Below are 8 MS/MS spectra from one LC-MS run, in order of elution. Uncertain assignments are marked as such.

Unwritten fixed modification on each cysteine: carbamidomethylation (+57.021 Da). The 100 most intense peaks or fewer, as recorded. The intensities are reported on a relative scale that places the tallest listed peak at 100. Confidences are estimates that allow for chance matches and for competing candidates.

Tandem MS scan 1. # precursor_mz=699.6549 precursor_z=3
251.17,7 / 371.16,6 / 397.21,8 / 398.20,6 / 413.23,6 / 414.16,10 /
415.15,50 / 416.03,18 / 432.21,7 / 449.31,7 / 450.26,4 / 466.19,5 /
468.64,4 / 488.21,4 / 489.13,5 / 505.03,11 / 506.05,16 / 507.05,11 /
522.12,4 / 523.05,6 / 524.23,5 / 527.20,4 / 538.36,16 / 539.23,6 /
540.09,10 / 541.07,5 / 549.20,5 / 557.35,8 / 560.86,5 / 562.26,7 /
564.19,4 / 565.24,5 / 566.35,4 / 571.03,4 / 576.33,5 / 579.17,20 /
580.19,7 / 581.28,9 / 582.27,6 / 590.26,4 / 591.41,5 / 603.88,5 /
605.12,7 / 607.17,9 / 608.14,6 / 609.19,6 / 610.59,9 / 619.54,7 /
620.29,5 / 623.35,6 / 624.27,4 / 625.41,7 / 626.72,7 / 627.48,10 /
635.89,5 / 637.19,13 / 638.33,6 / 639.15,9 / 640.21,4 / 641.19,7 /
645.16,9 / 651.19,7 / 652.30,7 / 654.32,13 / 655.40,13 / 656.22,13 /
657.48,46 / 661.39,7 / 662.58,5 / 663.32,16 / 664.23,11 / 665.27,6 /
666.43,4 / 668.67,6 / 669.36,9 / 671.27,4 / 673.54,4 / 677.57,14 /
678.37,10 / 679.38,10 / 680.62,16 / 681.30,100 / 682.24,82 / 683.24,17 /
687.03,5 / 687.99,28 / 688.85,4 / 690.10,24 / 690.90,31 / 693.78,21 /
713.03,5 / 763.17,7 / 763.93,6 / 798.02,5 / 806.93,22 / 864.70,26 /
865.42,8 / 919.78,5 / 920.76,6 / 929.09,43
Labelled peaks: none
Best match: no reliable match
Precursor neutral mass: 2095.943 Da

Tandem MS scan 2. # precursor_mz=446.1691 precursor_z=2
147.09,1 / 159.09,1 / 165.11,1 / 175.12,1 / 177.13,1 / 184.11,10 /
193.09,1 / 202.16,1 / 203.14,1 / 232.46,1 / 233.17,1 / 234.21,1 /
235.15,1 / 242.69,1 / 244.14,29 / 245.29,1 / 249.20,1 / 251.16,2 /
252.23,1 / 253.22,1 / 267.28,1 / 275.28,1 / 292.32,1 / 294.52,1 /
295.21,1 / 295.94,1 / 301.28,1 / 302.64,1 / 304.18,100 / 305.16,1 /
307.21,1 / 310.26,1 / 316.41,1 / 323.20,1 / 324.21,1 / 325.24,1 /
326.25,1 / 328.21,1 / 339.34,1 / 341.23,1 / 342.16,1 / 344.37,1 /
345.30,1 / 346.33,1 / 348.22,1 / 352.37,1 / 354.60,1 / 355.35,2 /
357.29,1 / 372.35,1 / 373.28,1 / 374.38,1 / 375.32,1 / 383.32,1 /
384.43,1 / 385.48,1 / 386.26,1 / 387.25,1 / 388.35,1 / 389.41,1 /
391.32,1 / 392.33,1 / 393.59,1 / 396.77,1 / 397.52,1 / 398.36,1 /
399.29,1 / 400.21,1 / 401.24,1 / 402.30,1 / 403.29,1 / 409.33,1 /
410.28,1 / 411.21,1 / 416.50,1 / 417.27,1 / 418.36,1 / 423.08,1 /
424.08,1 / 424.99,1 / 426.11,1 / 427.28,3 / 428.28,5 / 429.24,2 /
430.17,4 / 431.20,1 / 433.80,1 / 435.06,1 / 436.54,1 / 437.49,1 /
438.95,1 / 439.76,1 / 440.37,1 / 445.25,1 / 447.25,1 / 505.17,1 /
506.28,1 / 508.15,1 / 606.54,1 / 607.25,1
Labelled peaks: none
Best match: unidentified
Precursor neutral mass: 890.324 Da

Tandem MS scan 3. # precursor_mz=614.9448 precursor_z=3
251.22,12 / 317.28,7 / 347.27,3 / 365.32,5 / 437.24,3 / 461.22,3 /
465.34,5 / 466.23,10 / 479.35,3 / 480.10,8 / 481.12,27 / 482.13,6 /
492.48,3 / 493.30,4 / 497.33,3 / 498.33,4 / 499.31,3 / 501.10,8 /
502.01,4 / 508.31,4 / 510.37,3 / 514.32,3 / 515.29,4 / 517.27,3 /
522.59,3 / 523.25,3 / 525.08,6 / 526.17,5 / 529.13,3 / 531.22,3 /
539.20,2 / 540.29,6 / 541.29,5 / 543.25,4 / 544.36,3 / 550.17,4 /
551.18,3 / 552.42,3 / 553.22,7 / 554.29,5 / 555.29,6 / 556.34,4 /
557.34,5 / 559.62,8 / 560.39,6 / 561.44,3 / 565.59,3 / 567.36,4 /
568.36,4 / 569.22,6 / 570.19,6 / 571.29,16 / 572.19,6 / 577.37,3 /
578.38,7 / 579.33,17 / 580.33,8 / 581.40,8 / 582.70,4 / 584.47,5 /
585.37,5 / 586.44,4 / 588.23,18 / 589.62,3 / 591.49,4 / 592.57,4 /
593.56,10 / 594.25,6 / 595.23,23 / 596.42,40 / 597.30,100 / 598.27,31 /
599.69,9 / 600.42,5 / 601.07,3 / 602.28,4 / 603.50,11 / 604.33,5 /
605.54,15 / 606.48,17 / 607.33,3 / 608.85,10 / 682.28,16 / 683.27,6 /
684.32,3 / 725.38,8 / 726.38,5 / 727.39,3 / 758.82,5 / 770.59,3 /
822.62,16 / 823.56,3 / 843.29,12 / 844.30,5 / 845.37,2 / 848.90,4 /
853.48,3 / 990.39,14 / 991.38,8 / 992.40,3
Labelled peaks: none
Best match: no reliable match
Precursor neutral mass: 1841.813 Da

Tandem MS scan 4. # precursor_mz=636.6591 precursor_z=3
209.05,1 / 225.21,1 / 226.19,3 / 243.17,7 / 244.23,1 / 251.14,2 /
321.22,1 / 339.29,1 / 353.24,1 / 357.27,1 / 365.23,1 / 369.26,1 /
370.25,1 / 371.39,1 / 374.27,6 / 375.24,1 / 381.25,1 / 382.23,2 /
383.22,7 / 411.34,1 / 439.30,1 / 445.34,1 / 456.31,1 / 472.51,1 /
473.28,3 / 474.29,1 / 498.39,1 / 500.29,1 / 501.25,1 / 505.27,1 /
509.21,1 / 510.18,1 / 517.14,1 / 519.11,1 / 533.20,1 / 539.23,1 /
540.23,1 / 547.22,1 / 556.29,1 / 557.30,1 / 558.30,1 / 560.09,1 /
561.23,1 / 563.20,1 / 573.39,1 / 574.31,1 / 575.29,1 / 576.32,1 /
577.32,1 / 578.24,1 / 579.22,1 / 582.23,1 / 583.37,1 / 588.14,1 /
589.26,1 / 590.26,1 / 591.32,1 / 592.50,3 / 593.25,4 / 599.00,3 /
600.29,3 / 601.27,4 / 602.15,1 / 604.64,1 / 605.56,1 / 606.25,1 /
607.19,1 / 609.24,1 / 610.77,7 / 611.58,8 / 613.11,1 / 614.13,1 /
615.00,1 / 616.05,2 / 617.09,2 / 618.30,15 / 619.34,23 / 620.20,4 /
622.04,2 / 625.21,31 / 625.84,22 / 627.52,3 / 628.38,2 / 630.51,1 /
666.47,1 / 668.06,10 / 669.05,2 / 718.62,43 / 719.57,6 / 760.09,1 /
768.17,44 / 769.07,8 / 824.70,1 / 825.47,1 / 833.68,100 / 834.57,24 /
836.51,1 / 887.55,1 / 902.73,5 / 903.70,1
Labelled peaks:
610.77  y10^2+
668.06  y11^2+
718.62  y12^2+
768.17  y13^2+
833.68  y14^2+
243.17  b2
374.27  b3
473.28  b4
226.19  b2-NH3
375.24  b3 isotope
474.29  b4 isotope
Best match: NQMVTNPENTIYSIKR - 0.90
Calculated monoisotopic mass: 1906.9571 Da | Bond coverage: 5 of 15 | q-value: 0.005 | Precursor neutral mass: 1906.955 Da | Order taken from the database: N1-Q2, P7-R16

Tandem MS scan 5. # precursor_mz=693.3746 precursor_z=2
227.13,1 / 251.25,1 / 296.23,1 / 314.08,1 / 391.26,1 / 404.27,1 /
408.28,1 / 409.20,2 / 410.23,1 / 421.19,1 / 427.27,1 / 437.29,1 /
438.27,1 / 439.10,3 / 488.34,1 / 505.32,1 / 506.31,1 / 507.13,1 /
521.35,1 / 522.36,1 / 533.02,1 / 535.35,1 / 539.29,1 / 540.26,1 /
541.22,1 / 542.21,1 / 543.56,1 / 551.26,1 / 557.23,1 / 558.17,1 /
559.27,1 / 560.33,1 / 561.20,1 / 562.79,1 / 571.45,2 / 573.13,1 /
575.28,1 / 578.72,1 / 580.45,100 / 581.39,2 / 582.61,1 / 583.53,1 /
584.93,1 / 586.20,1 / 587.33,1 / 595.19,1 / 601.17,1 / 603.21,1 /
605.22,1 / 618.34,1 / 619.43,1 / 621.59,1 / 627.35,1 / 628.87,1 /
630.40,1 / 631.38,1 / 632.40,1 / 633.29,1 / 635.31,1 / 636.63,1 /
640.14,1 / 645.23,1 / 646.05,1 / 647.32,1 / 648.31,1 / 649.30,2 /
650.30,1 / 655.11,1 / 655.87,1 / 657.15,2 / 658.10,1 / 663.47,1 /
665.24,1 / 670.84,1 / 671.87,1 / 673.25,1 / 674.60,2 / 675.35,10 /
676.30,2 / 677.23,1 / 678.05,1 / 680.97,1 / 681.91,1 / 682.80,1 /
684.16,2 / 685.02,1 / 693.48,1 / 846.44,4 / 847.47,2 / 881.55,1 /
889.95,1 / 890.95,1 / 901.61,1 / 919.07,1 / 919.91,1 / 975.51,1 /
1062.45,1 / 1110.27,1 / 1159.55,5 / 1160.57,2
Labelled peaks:
846.44  y7
1159.55  y10
580.45  y10^2+
684.16  p-H2O^2+
847.47  y7 isotope
1160.57  y10 isotope
Best match: LIPSEPMLTQTR - 0.60; alternatively other - 0.40
Precursor neutral mass: 1384.735 Da

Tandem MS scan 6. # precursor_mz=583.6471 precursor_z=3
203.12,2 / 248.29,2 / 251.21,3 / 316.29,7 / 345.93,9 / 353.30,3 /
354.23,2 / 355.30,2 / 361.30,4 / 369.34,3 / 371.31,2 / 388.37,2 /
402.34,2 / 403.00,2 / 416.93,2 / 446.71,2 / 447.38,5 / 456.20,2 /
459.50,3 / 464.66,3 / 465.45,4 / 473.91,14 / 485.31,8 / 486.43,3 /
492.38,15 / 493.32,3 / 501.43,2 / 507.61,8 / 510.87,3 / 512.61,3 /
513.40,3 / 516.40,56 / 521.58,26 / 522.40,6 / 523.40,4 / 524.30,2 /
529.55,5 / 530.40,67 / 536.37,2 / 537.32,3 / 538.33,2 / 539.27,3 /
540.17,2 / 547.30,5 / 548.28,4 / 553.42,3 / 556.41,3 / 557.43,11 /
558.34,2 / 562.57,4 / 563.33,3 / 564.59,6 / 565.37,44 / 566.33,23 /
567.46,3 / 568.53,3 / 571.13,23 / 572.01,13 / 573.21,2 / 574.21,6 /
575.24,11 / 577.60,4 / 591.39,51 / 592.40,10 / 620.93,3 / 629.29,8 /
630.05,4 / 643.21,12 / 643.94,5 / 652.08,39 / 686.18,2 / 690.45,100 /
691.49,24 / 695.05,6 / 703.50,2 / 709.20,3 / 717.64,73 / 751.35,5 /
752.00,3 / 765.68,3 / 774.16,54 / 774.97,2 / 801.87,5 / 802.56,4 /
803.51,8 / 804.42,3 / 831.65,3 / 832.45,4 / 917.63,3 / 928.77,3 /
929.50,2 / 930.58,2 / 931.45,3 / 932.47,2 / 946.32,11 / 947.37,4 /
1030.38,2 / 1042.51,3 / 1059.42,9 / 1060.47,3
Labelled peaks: none
Best match: unknown
Precursor neutral mass: 1747.919 Da

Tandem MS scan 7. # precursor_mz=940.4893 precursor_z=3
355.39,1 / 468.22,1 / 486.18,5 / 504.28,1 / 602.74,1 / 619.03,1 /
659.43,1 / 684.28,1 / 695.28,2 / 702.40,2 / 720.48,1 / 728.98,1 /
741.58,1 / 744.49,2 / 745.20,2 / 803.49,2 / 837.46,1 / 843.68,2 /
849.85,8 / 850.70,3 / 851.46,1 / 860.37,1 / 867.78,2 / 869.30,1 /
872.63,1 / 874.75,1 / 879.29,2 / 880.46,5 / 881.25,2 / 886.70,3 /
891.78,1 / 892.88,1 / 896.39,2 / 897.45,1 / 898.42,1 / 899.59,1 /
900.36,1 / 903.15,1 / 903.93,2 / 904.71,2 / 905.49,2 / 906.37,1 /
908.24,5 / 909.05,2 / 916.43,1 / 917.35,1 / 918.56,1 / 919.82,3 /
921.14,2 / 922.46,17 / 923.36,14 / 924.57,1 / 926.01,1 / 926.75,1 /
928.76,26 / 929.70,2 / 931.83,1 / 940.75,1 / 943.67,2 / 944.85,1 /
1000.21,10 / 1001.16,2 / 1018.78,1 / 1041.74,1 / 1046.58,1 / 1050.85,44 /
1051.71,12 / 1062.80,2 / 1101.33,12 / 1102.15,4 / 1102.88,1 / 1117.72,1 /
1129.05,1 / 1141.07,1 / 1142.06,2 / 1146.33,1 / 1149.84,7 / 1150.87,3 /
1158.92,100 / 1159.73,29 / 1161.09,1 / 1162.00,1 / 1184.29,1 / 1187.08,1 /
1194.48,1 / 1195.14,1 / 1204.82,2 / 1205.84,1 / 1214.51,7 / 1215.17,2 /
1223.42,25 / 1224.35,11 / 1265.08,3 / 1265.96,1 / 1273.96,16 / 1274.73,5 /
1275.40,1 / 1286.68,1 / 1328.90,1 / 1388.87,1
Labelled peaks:
908.24  y18^2+
943.67  y19^2+
1000.21  y20^2+
1050.85  y21^2+
1101.33  y22^2+
1158.92  y23^2+
1273.96  y25^2+
849.85  y25^3+
1149.84  y23-H2O^2+
486.18  b5-H2O
702.40  b7-H2O
1223.42  y24^2+ or b25^2+
Best match: SGETEDTTIADLVVALGTGQIKTGSLSR - 0.98
Calculated monoisotopic mass: 2818.4560 Da | Bond coverage: 7 of 27 | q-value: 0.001 | Precursor neutral mass: 2818.446 Da | Order taken from the database: S1-E3, T4-E5, D11-R28

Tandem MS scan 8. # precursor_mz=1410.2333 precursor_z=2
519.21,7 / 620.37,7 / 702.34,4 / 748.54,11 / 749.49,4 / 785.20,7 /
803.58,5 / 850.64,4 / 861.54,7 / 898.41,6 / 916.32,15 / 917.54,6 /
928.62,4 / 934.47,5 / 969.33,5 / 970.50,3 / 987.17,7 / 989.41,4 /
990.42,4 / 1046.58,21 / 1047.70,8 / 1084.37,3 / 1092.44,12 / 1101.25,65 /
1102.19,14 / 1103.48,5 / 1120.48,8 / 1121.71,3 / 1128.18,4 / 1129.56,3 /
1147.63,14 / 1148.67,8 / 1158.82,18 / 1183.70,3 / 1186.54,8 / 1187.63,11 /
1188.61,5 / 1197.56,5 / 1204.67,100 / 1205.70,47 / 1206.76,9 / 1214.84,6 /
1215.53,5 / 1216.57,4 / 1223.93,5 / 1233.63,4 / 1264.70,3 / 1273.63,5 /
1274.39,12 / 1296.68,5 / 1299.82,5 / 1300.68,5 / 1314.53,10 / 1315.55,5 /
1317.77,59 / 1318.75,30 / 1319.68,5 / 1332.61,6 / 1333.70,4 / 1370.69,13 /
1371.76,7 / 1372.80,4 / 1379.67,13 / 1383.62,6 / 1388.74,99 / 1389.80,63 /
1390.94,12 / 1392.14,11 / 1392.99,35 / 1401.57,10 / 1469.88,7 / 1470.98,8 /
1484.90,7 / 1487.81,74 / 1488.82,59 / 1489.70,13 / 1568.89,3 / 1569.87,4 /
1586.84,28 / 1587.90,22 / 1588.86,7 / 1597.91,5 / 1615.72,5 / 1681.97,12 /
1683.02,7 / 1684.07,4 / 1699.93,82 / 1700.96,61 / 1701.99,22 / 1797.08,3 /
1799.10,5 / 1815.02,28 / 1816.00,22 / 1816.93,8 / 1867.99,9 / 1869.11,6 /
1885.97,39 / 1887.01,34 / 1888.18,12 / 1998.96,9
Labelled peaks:
519.21  y5
620.37  y6
748.54  y7
861.54  y8
989.41  y9
1046.58  y10
1147.63  y11
1204.67  y12
1317.77  y13
1388.74  y14
1487.81  y15
1586.84  y16
1699.93  y17
850.64  y17^2+
1815.02  y18
1885.97  y19
1101.25  y22^2+
1158.82  y23^2+
1273.63  y25^2+
934.47  b9
1120.48  b11
1233.63  b12
1332.61  b13
1615.72  b16
1129.56  y11-H2O
1186.54  y12-H2O
1187.63  y12-NH3
1370.69  y14-H2O
1469.88  y15-H2O
1568.89  y16-H2O
1569.87  y16-NH3
1681.97  y17-H2O
1797.08  y18-H2O
1867.99  y19-H2O
702.34  b7-H2O
916.32  b9-H2O
1215.53  b12-H2O
1314.53  b13-H2O
1597.91  b16-H2O
1092.44  a11
749.49  y7 isotope
1047.70  y10 isotope
1148.67  y11 isotope
1188.61  y12-NH3 isotope
1205.70  y12 isotope
1216.57  b12-H2O isotope
1318.75  y13 isotope
1333.70  b13 isotope
1389.80  y14 isotope
1488.82  y15 isotope
1587.90  y16 isotope
1700.96  y17 isotope
1816.00  y18 isotope
1887.01  y19 isotope
Best match: SGETEDTTIADLVVALGTGQIKTGSLSR - 0.99
Calculated monoisotopic mass: 2818.4560 Da | Bond coverage: 18 of 27 | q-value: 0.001 | Precursor neutral mass: 2818.452 Da | Order taken from the database: S1-E3, T4-E5, T7-I9, G24-R28

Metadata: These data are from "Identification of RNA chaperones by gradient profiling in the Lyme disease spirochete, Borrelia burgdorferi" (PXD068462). The biological source of the sample is Borreliella burgdorferi. Cell lysate separated on 10-40% glycerol gradient into 20 fractions; filter-aided SDS/urea digestion with trypsin, C18 desalting; nanoAcquity BEH C18 nanoLC, LTQ Orbitrap Velos, top-10 data-dependent CID, label-free. Experimental condition: run type: fraction series; strain: B31-5A4; material: cell lysate; medium: BSK-II medium; extract: glycerol gradient 10-40% fraction; fraction: fraction 5. Cleaved with trypsin. Instrument used: LTQ Orbitrap Velos. Fragmentation used: CID. MS2 resolution: low (0.5 m/z tolerance).